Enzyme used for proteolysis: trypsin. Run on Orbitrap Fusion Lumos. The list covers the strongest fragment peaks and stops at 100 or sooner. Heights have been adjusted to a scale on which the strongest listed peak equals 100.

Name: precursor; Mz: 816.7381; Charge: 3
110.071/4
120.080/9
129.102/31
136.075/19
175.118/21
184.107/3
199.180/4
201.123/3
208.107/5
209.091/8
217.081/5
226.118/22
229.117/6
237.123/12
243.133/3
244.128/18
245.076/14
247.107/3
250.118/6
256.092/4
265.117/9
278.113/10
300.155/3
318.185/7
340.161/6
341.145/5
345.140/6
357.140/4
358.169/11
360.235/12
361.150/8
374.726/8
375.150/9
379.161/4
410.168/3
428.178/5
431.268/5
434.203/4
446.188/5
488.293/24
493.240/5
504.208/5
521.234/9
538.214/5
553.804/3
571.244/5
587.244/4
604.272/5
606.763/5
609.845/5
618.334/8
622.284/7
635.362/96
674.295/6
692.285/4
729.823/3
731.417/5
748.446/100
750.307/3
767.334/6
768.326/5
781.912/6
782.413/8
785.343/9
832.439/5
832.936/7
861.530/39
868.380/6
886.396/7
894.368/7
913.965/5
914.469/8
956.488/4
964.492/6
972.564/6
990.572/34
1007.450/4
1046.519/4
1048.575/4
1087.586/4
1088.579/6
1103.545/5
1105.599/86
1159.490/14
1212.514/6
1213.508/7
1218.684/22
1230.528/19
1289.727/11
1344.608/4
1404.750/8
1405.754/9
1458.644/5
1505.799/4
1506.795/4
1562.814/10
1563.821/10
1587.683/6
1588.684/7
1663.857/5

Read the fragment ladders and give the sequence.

At charge 3+, a precursor m/z of 816.7381 gives a neutral mass of 2447.192 Da.

y series read C-terminus first; origin at water plus a proton (19.018):
y1 175.118: +156.100 = R
y2 360.235: +185.117 = K(+57.02)
y3 488.293: +128.058 = Q
y4 635.362: +147.069 = F
y5 748.446: +113.084 = L/I
y6 861.530: +113.084 = L/I
y7 990.572: +129.042 = E
y8 1105.599: +115.027 = D
y9 1218.684: +113.085 = L/I
y10 1289.727: +71.043 = A
y11 1404.750: +115.023 = D
y12 1505.799: +101.049 = T
y13 1562.814: +57.015 = G
y14 1663.857: +101.043 = T
From the end of the y ladder to the whole peptide (MH+): 784.34 = a gap, not read here

b series from the N-terminal end, starting value H+ (1.007):
b2 244.128: +243.121 = a gap that fits D + K, or G + W, or R + S (order open)
b3 358.169: +114.041 = N
b4 521.234: +163.065 = Y
b5 622.284: +101.050 = T
b6 785.343: +163.059 = Y
b7 886.396: +101.053 = T
b(n) 1159.490: +273.094 = a gap that fits S + W (order open)
b(n) 1230.528: +71.038 = A
b(n) 1458.644: +228.116 = a gap that fits D + L/I, or E + V (order open)
b(n) 1587.683: +129.039 = E

The steps fix <243.121>NYTYTGTDALDELLFQK[+57.0215]R, where a mass stands for residues that they leave open. Leu and Ile weigh the same, so both are written L.

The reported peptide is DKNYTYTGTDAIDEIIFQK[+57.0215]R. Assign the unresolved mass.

243.121 = DK (calculated 243.122)
Total: 2447.197 Da calculated, 2447.192 Da from the precursor.

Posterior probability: 85%
Fragment ions: 175.118 -> y1; 360.235 -> y2; 488.293 -> y3; 635.362 -> y4; 318.185 -> y4²⁺; 748.446 -> y5; 374.726 -> y5²⁺; 861.530 -> y6; 431.268 -> y6²⁺; 990.572 -> y7; 1105.599 -> y8; 1218.684 -> y9; 609.845 -> y9²⁺; 1289.727 -> y10; 1404.750 -> y11; 1505.799 -> y12; 1562.814 -> y13; 781.912 -> y13²⁺; 1663.857 -> y14; 832.439 -> y14²⁺; 913.965 -> y15²⁺; 964.492 -> y16²⁺; 244.128 -> b2; 358.169 -> b3; 521.234 -> b4; 622.284 -> b5; 785.343 -> b6; 886.396 -> b7; 1159.490 -> b10; 1230.528 -> b11; 1458.644 -> b13; 729.823 -> b13²⁺; 1587.683 -> b14; 618.334 -> y4-NH3; 731.417 -> y5-NH3; 972.564 -> y7-H2O; 1087.586 -> y8-H2O; 1088.579 -> y8-NH3; 226.118 -> b2-H2O; 340.161 -> b3-H2O; 341.145 -> b3-NH3; 504.208 -> b4-NH3; 604.272 -> b5-H2O; 767.334 -> b6-H2O; 768.326 -> b6-NH3; 868.380 -> b7-H2O; 571.244 -> b10-H2O²⁺; 1212.514 -> b11-H2O; 1213.508 -> b11-NH3; 606.763 -> b11-H2O²⁺; 493.240 -> a4; 201.123 -> int ID-CO; 217.081 -> int TD; 229.117 -> int ID; 237.123 -> int YT-CO; 243.133 -> int EI; 245.076 -> int DE; 247.107 -> int YT-H2O; 250.118 -> int NY-CO; 265.117 -> int YT; 278.113 -> int NY; 300.155 -> int DAI; 345.140 -> int GTDA; 361.150 -> int NYT-H2O; 375.150 -> int TGTD; 379.161 -> int NYT; 410.168 -> int YTY-H2O; 428.178 -> int YTY; 120.080 -> imm(F); 136.075 -> imm(Y); 782.413 -> y13²⁺+i; 832.936 -> y14²⁺+i; 914.469 -> y15²⁺+i; 1405.754 -> y11+i; 1506.795 -> y12+i; 1563.821 -> y13+i; 1588.684 -> b14+i